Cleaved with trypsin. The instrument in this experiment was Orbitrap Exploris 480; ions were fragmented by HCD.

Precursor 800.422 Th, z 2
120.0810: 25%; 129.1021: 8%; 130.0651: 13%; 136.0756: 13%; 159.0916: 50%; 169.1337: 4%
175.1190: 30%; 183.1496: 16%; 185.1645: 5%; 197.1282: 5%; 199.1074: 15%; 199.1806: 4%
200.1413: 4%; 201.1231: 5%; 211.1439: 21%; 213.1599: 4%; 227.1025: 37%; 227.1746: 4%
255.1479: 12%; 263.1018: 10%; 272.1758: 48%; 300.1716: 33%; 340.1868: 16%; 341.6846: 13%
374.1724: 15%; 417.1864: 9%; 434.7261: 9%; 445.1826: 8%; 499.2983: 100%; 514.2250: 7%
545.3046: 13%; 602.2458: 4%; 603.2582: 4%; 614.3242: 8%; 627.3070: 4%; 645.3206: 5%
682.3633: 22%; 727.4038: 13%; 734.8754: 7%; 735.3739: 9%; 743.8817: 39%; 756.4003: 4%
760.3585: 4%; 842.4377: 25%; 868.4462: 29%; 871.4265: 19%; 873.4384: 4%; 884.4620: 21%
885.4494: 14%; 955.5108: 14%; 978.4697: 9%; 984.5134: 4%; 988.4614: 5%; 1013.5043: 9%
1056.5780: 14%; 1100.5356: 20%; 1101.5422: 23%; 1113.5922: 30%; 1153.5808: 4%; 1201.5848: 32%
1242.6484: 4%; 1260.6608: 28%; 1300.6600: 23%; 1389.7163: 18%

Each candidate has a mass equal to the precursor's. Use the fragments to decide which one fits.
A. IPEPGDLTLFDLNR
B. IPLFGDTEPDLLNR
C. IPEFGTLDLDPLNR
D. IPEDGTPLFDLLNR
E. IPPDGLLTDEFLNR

Choice C (IPEFGTLDLDPLNR).

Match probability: 99%
Assigned peaks:
- 120.0810: imm. F
- 175.1190: y(1)+
- 183.1496: a(2)+
- 199.1074: int(PE-CO)
- 211.1439: b(2)+
- 227.1025: int(PE)
- 340.1868: b(3)+
- 374.1724: int(PEF)
- 499.2983: y(4)+
- 614.3242: y(5)+
- 627.3070: b(6)-H2O+
- 645.3206: b(6)+
- 727.4038: y(6)+
- 734.8754: y(13)-H2O++
- 735.3739: y(13)-NH3++
- 743.8817: y(13)++
- 842.4377: y(7)+
- 873.4384: b(8)+
- 955.5108: y(8)+
- 1056.5780: y(9)+
- 1101.5422: b(10)+
- 1113.5922: y(10)+
- 1242.6484: y(11)-H2O+
- 1260.6608: y(11)+
- 1389.7163: y(12)+
Likely also present: WLVTSEGAFSYLAR (2+, m/z 800.41): b(2)+ 300.1716, y(6)+ 756.4003, y(8)+ 884.4620, y(9)+ 1013.5043, y(10)+ 1100.5356, y(11)+ 1201.5848, y(12)+ 1300.6600